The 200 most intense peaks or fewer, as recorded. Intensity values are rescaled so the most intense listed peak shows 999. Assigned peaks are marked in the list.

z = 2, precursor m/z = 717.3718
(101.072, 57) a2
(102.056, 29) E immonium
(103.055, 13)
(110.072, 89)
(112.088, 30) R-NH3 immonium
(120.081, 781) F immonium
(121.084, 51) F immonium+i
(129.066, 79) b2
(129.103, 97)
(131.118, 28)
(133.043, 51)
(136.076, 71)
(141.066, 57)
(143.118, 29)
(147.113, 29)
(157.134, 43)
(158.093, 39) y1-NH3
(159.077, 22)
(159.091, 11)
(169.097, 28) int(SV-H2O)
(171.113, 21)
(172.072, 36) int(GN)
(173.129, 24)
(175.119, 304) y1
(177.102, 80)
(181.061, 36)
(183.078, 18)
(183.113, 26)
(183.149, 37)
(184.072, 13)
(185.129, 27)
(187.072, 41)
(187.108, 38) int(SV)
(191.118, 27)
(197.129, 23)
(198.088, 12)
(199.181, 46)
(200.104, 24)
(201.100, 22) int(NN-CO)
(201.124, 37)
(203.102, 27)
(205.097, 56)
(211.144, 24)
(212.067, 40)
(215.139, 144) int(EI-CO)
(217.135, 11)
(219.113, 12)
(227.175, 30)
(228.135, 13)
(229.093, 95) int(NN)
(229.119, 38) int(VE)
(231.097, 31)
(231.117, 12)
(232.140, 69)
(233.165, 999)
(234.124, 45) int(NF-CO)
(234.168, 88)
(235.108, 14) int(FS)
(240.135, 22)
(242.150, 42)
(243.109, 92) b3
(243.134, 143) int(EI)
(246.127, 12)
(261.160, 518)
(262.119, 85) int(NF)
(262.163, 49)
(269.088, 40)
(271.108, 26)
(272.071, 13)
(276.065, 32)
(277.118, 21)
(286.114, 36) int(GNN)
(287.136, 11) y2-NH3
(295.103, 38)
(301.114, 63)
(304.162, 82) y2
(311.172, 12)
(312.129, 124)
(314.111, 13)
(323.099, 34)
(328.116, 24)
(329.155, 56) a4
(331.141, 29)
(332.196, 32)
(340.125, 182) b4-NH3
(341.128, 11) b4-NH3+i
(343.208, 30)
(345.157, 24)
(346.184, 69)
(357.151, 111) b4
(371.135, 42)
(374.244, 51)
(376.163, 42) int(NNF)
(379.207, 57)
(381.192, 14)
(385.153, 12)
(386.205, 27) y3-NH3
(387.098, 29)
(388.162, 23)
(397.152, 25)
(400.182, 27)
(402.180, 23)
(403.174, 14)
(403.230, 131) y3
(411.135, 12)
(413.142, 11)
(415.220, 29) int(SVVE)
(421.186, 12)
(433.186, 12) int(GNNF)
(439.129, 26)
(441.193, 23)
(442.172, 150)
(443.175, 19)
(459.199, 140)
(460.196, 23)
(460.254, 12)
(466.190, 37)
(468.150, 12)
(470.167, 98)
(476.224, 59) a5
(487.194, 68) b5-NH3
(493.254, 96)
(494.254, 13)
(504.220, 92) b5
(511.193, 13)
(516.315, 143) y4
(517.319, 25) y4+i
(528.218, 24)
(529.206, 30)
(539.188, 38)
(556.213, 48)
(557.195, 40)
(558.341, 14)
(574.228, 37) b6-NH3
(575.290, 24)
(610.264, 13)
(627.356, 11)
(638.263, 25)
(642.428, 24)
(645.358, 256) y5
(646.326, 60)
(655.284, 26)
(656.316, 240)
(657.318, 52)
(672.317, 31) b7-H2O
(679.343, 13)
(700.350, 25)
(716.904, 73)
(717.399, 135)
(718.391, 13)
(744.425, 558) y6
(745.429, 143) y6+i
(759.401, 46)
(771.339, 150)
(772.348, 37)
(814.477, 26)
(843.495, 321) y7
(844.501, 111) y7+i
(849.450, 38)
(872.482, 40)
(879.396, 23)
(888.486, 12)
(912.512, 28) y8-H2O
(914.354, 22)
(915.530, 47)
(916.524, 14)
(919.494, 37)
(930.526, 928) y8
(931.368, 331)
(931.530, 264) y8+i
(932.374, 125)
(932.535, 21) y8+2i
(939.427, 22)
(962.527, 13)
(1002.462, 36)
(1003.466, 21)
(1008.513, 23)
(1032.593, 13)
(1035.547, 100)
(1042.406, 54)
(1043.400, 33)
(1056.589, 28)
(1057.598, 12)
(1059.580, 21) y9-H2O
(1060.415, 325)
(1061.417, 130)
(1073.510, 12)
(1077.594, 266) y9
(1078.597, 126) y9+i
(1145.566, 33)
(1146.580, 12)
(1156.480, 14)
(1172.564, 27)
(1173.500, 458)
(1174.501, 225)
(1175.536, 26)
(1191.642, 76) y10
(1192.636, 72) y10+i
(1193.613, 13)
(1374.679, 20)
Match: AGNNFSVVEIVER [0.99]
Formula: C62H100N18O21
Theoretical neutral mass: 1432.7310 Da
Error: -1.4 ppm
Cleavages seen: 11 of 12
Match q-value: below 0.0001
Neutral mass: 1432.729 Da
Stretches of unproven order: A1-G2
Probable co-eluting peptide: ISEAALGLFAEGQK (2+), giving y1 147.11, b2 201.12, y3 332.20, y6 679.34, y8 849.45, y9 962.53

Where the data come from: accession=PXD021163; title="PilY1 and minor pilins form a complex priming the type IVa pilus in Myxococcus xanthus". This one is from Myxococcus xanthus DK 1622. Sample conditions: strain: DK1622 derivative. The digest was prepared with trypsin. The measurements were made on Q Exactive.